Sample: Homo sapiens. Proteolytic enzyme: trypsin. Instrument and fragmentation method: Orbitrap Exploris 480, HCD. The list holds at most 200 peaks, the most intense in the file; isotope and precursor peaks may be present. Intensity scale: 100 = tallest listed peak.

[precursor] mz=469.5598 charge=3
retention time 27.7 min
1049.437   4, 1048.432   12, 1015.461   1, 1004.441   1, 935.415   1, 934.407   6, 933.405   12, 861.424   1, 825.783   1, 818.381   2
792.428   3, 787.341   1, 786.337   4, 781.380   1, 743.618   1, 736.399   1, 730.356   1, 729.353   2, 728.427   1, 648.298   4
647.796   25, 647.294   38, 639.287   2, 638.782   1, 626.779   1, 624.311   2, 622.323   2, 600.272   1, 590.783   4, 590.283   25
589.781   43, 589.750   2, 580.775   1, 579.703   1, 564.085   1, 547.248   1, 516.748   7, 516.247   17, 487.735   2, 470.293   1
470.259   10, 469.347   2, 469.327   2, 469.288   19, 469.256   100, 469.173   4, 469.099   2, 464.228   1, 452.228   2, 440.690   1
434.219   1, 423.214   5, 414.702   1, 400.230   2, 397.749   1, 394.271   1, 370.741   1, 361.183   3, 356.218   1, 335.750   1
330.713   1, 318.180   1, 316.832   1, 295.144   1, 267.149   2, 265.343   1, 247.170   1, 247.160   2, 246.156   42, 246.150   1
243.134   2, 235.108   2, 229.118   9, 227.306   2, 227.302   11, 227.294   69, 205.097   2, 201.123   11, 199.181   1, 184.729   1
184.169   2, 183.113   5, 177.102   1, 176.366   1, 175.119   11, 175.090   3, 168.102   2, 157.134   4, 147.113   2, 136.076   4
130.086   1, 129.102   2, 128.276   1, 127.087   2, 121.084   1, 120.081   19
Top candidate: IDFGEAARADDAR
Posterior probability: 99%
Formula: C58H91N19O22
Calculated mass: 1405.6586 Da
Precursor error: -0.7 ppm
Matched intensity: 44%
Backbone bonds with an ion: 9 of 12
Protein match: Guanine nucleotide-binding protein G(i) subunit alpha-3 (GNAI3, P08754)
Residues whose order the peaks leave open: A6-R8, A9-D10
Matched peaks:
y1 175.12
y2 246.16
y3 361.18
y5 547.25
y8++ 423.21
y9++ 487.74
y10++ 516.25
y11++ 589.78
y12++ 647.29
b2 229.12
y8-NH3++ 414.70
y11-H2O++ 580.78
y12-NH3++ 638.78
a2 201.12
internal FG-CO 177.10
internal FG 205.10
Imm-F 120.08
Imm-F iso1 121.08
y2 iso1 247.16
y10++ iso1 516.75
y11++ iso1 590.28
y11++ iso2 590.78
y12-NH3++ iso1 639.29
y12++ iso1 647.80
y12++ iso2 648.30